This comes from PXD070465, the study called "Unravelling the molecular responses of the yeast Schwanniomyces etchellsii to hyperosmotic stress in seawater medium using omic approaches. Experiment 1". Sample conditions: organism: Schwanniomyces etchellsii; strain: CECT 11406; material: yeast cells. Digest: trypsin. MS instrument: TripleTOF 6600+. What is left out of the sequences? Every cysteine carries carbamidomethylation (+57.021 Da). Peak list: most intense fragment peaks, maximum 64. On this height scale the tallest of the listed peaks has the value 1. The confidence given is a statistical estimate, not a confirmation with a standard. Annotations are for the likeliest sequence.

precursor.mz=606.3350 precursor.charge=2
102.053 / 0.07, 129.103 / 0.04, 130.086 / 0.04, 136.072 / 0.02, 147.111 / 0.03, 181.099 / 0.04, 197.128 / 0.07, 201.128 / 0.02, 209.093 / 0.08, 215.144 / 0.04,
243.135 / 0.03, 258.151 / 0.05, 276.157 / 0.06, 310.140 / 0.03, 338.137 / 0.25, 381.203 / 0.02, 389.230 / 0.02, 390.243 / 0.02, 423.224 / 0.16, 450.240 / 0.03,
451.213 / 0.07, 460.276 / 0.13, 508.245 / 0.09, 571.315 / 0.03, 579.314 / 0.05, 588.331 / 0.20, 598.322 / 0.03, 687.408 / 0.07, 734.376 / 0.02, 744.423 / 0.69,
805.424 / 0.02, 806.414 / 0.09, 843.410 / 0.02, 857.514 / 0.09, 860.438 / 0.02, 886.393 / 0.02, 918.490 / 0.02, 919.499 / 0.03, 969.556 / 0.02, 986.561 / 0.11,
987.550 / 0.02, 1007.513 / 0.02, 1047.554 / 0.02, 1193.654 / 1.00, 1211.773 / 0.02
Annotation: 147.11 -> y1 | 276.16 -> y2 | 460.28 -> y4 | 588.33 -> y5 | 687.41 -> y6 | 744.42 -> y7 | 857.51 -> y8 | 986.56 -> y9 | 129.10 -> y1-H2O | 130.09 -> y1-NH3 | 571.32 -> y5-NH3 | 209.09 -> b2-NH3 | 338.14 -> b3-NH3 | 450.24 -> b4-H2O | 451.21 -> b4-NH3 | 508.25 -> b5-NH3 | 734.38 -> b7-H2O | 805.42 -> b8-H2O | 806.41 -> b8-NH3 | 918.49 -> b9-H2O | 919.50 -> b9-NH3 | 1047.55 -> b10-H2O | 243.14 -> int(EI)
Top hit: QPEIGVQAIEK
Confidence in the match: 99%
Next best: none
Modified residues: none
Monoisotopic mass: 1210.6558 Da
Explained intensity: 56%
Measured neutral mass: 1210.655 Da